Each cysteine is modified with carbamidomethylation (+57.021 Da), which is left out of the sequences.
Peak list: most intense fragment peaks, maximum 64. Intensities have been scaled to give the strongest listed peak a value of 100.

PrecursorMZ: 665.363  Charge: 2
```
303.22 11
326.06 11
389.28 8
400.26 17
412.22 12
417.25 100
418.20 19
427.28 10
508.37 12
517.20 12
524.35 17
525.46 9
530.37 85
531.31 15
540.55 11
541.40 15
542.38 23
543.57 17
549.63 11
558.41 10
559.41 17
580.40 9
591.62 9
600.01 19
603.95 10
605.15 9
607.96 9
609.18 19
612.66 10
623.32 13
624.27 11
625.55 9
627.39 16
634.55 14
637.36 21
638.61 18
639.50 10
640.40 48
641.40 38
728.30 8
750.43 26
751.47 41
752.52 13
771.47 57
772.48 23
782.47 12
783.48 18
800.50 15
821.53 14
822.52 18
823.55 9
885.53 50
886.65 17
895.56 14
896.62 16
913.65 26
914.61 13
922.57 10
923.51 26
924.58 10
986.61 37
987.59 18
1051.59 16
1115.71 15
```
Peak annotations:
  417.25 y3
  530.37 y4
  771.47 y6
  885.53 y7
  986.61 y8
  913.65 b8
  772.48 y6 M+1
  418.20 y3 M+1
  783.48 b7-NH3
  987.59 y8 M+1
  400.26 y3-NH3
  886.65 y7 M+1
  559.41 b5
  531.31 y4 M+1
  1115.71 y9
  800.50 b7
  541.40 b5-H2O
  895.56 b8-H2O
  914.61 b8 M+1
  782.47 b7-H2O
  303.22 y2
  427.28 b4-H2O
  558.41 y9++
Sequence: LTETNIQINQR
Probability correct: 0.90
Modified residues: none; Chemical formula: C55H96N18O20; Cleavages seen: 7 of 10; Taxon: Mesomycoplasma hyopneumoniae; Precursor neutral mass: 1328.711 Da

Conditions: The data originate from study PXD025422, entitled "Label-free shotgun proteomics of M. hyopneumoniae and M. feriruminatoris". The study covers Mesomycoplasma hyopneumoniae 232 and Mycoplasma feriruminatoris. The sample: strain: 232; material: cells; medium: Hayflick medium without glucose with 0.5% sodium pyruvate; time: 48 h growth. Digestion of the proteins employed trypsin. Fragment spectra were generated by CID and measured on LTQ Orbitrap Velos. The fragment scans are low resolution (about ±0.5 m/z).